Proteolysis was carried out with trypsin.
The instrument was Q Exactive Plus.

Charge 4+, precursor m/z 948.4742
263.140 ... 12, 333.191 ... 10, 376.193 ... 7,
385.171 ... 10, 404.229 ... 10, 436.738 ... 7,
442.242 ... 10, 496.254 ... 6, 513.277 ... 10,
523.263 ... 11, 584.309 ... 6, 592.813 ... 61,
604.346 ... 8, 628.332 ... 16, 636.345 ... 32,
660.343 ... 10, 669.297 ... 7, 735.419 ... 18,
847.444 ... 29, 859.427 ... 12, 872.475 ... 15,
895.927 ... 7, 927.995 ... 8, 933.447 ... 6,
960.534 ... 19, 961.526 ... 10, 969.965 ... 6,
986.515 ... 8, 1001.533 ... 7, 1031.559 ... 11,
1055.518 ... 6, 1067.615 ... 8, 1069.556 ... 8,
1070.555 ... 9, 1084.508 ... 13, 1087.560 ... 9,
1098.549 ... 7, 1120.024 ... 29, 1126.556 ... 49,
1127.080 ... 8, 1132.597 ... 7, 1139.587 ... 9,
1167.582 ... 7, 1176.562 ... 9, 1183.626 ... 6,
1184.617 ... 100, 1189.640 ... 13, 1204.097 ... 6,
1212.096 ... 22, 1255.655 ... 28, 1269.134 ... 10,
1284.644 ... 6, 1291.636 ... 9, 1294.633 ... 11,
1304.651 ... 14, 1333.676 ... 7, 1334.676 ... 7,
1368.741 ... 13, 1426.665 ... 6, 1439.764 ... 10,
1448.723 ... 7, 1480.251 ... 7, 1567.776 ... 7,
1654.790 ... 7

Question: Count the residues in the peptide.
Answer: It has 36 residues.

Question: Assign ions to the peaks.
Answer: 376.193: y3, 523.263: y4, 636.345: y5, 735.419: y6, 872.475: y7, 436.738: y7++, 986.515: y8, 1087.560: y9, 1184.617: y10, 592.813: y10++, 1255.655: y11, 628.332: y11++, 1368.741: y12, 1439.764: y13, 1069.556: y19++, 442.242: b5, 513.277: b6, 660.343: b7, 1426.665: b15, 895.927: b18++, 1084.508: b21++, 1120.024: b22++, 1176.562: b23++, 1212.096: b24++, 1167.582: y10-NH3, 496.254: b6-NH3

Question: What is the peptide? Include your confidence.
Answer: AKGNAAFSSGDFTTAINHFTEAIALAPTNHVLFSNR, probability 90%

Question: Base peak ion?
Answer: The ion y10 gives the peak at m/z 1184.617; it corresponds to the last 10 residues (PTNHVLFSNR), charge 1+.